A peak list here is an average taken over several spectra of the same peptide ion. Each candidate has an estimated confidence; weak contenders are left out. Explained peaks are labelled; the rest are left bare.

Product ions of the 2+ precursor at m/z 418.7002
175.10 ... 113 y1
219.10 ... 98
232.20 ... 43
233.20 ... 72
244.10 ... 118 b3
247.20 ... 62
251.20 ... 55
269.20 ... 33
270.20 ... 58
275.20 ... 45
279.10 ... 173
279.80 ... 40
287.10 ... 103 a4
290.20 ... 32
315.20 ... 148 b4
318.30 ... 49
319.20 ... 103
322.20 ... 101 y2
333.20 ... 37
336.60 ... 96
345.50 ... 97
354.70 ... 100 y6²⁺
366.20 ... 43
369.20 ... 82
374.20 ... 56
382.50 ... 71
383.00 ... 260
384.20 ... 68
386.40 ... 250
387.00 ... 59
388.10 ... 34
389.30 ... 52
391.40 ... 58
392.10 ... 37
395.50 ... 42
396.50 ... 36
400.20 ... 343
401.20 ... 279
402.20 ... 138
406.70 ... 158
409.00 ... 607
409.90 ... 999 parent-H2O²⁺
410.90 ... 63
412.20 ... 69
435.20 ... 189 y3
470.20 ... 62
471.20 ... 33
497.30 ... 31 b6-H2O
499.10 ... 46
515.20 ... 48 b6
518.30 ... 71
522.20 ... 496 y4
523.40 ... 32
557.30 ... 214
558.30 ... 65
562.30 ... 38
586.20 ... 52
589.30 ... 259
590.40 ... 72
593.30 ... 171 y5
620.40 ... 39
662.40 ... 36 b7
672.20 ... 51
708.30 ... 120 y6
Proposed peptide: AGDASLM[+15.9949]R [secure]
Modifications: oxidation on M7; Chemical formula: C32H57N11O13S; Intensity explained: 36%; From protein: Nucleoporin seh1 (seh1, Q10099); Position in protein: 58-65

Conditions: Sampled organism(s): Schizosaccharomyces pombe. Spectra were acquired by CID fragmentation. The fragment scans are low resolution (about ±0.5 m/z).